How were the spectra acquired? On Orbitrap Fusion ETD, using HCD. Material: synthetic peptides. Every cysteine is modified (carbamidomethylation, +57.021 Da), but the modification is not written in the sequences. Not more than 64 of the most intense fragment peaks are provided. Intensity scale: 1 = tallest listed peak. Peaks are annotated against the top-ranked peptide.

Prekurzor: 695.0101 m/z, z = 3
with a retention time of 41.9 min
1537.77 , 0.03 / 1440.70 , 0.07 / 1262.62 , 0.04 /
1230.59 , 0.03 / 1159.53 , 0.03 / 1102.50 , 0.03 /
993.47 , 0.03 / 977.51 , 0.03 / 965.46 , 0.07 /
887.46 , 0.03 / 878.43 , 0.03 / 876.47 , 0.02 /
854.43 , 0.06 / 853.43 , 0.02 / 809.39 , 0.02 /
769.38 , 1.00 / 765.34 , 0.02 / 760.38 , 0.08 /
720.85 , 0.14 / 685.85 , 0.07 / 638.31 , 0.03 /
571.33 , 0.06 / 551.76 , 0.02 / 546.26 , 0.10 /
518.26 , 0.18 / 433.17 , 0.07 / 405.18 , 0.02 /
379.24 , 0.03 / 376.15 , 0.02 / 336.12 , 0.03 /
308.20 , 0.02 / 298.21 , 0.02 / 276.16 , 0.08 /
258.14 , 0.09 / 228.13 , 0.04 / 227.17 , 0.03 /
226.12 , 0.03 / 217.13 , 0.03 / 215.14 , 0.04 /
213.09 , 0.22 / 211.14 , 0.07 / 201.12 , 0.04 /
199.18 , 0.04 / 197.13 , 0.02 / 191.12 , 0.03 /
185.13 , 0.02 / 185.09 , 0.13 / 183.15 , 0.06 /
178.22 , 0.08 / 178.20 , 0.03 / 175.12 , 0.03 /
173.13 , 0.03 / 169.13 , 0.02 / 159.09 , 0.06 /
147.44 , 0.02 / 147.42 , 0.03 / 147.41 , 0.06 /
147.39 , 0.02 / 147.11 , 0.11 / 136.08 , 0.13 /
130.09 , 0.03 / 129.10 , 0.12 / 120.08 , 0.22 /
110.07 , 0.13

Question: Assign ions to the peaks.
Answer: y1 147.11, y2 276.16, y6 765.34, y7 878.43, y8 965.46, y9 1102.50, y9(2+) 551.76, y10 1159.53, y11 1230.59, y13 1440.70, y13(2+) 720.85, y14 1537.77, y14(2+) 769.38, y16(2+) 854.43, y18(2+) 993.47, b2 213.09, b3 376.15, b4 433.17, b5 546.26, b8 853.43, y1-H2O 129.10, y1-NH3 130.09, y2-H2O 258.14, y14-H2O(2+) 760.38, a2 185.09, a4 405.18, a5 518.26, int(SL-CO) 173.13, int(LP-CO) 183.15, int(LA) 185.13, int(SL) 201.12, int(LP) 211.14, int(LPP) 308.20, int(DYG) 336.12, int(PPLA) 379.24, immonium H 110.07, immonium Y 136.08, immonium W 159.09

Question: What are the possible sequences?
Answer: PDYGLPPLAGHSLSWTDEK (0.99)

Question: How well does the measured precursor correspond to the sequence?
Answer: From the calculated m/z, 695.0092, an error of +1.3 ppm follows.

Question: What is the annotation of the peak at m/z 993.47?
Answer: m/z: 993.47 | Ion: y18(2+) | Description: the last 18 residues (DYGLPPLAGHSLSWTDEK), charge 2+

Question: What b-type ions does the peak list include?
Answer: b2, b3, b4, b5 and b8.